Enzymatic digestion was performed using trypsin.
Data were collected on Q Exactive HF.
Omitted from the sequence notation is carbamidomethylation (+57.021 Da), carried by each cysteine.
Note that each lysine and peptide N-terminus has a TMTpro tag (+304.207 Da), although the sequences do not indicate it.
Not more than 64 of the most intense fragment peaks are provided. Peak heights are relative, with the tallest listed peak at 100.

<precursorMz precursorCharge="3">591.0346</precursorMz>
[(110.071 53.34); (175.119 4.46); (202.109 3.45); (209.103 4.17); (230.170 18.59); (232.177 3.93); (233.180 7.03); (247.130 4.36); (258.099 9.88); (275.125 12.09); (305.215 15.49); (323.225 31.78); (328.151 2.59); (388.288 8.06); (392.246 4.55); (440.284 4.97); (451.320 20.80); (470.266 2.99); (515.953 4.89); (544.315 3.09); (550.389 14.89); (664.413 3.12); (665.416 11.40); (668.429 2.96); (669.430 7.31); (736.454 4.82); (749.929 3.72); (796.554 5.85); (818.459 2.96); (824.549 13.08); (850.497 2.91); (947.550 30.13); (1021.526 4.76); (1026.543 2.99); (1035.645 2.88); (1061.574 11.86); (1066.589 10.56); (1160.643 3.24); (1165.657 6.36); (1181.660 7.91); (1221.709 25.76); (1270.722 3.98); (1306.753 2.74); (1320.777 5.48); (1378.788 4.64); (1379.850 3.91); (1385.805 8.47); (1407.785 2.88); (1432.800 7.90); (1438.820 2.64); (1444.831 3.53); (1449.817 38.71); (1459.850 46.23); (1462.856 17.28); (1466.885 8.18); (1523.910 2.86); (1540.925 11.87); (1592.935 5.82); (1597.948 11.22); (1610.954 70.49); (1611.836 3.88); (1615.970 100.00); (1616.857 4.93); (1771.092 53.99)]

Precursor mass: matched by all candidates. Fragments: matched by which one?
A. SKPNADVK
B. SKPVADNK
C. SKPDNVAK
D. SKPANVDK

SKPNADVK, listed as A.

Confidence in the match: 99%
Ion assignments: 1771.09 precursor, 947.55 y6, 1221.71 b6, 451.32 y1, 305.22 cleaved tag, 550.39 y2, 824.55 b2, 665.42 y3, 796.55 a2, 1320.78 b7, 736.45 y4, 392.25 b1, 1379.85 y7, 850.50 y5, 1035.65 b4